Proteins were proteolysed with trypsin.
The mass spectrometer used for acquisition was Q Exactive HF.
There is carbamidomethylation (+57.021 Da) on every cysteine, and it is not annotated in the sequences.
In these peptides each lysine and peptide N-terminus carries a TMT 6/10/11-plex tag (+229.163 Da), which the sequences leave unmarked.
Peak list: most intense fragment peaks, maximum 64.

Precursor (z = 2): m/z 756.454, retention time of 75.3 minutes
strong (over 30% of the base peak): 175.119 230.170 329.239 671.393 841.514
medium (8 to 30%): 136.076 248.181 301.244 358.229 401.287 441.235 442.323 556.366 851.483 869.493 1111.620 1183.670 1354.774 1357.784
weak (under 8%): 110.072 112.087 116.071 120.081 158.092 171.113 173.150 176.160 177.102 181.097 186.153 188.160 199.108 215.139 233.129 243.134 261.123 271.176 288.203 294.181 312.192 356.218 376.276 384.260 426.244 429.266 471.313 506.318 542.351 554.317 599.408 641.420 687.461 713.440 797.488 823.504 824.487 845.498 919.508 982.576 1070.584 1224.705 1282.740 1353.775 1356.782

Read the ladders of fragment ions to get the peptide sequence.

The 2+ precursor at m/z 756.454 corresponds to a neutral mass of 1510.893 Da.

Start at 19.018 (water plus a proton) and follow the y series from the C-terminus:
y1 175.119: +156.101 = R
y2 288.203: +113.084 = L/I
y3 401.287: +113.084 = L/I
y 841.514: +440.227 = a stretch that the mass alone does not identify
y 1070.584: +229.070 = a gap, perhaps D + N
y 1183.670: +113.086 = L/I
Delta mass, final y ion to intact peptide (MH+): 328.23 = V with the terminal +229.16

b series read N-terminus first; origin at a proton (1.007):
b1 329.239: +328.232 = V with the terminal +229.16
b2 442.323: +113.084 = L/I
b3 556.366: +114.043 = N
b4 671.393: +115.027 = D
b6 869.493: +198.100 = a gap, perhaps P + T
b7 982.576: +113.083 = L/I
b8 1111.620: +129.044 = E
b9 1224.705: +113.085 = L/I
Going from the last b ion to the whole peptide (MH+ minus water): 269.19 = a gap, perhaps L/I + R

These singly charged ions give only part of the sequence: VLND<198.100>LELLR. I and L are not distinguished.

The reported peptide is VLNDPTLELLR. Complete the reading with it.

- PT: calculated 198.100, observed 198.100
The peptide's calculated mass is 1510.892 Da.

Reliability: 0.99
Matched peaks: 175.12 -> y_1, 288.20 -> y_2, 401.29 -> y_3, 841.51 -> y_7, 1070.58 -> y_9, 1183.67 -> y_10, 329.24 -> b_1, 442.32 -> b_2, 556.37 -> b_3, 671.39 -> b_4, 869.49 -> b_6, 982.58 -> b_7, 1111.62 -> b_8, 1224.71 -> b_9, 158.09 -> y_1-17, 271.18 -> y_2-17, 384.26 -> y_3-17, 823.50 -> y_7-18, 824.49 -> y_7-17, 851.48 -> b_6-18, 301.24 -> a_1, 171.11 -> int(PT-28), 181.10 -> int(PT-18), 199.11 -> int(PT), 215.14 -> int(TL), 243.13 -> int(LE), 294.18 -> int(PTL-18), 312.19 -> int(PTL), 356.22 -> int(LEL), 441.24 -> int(PTLE), 554.32 -> int(PTLEL), 112.09 -> Imm-R-17, 230.17 -> cleaved tag